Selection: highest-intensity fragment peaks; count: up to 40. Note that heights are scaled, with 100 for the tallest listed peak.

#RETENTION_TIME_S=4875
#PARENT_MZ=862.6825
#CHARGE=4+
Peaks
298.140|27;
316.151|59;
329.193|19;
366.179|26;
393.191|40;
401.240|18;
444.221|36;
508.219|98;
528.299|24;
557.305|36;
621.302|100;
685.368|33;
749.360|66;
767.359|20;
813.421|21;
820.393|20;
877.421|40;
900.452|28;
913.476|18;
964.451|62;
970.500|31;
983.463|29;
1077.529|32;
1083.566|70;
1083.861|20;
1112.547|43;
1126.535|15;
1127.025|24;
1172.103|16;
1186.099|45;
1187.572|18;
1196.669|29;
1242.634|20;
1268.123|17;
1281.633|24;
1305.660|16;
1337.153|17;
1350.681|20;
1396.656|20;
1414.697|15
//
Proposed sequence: LSDLYALHGILTNAGDFLHDGFLSGAQIDM[+15.9949]AR
Confidence in the match: very high
Close rivals: none
Molecular formula: C153H235N41O48S
Calculated monoisotopic mass: 3446.6929 Da
Mass error: +2.3 ppm
Cleavages seen: 17 of 31
Measured neutral mass: 3446.701 Da
Residues the ladder does not order: L1-D3, L4-H8, T12-A14, G15-L18, M30-R32
Annotated peaks: y3 +M[+15.9949]AR at 393.191 | y4 +D at 508.219 | y5 +I at 621.302 | y6 +Q at 749.360 | y7 +A at 820.393 | y8 +G at 877.421 | y9 +S at 964.451 | y10 +L at 1077.529 | y12 +GF at 1281.633 | y13 +D at 1396.656 | y14 2+ +H at 767.359 | y18 2+ at 983.463 | y21 2+ +TNA at 1126.535 | y24 2+ +GIL at 1268.123 | b3 +LSD at 316.151 | b8 at 913.476 | b9 +G at 970.500 | b11 +IL at 1196.669 | b21 2+ at 1112.547 | b22 2+ +F at 1186.099 | b23 2+ +L at 1242.634 | b26 3+ +SGA at 900.452 | y3-CH4SO at 329.193 | y4-CH4SO at 444.221 | y5-CH4SO at 557.305 | y6-CH4SO at 685.368 | y6-H2O 2+ at 366.179 | y8-CH4SO at 813.421 | b3-H2O at 298.140 | b25-H2O 2+ at 1305.660

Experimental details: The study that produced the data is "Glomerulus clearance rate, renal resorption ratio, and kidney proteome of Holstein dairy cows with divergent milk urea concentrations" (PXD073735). The material is from Bos taurus. Recorded for this sample: strain: German Holstein; material: kidney cortex and medulla; medium: total mixed ration, 15% crude protein. Enzymatic digestion was performed using trypsin. Analysis was carried out on Q Exactive HF.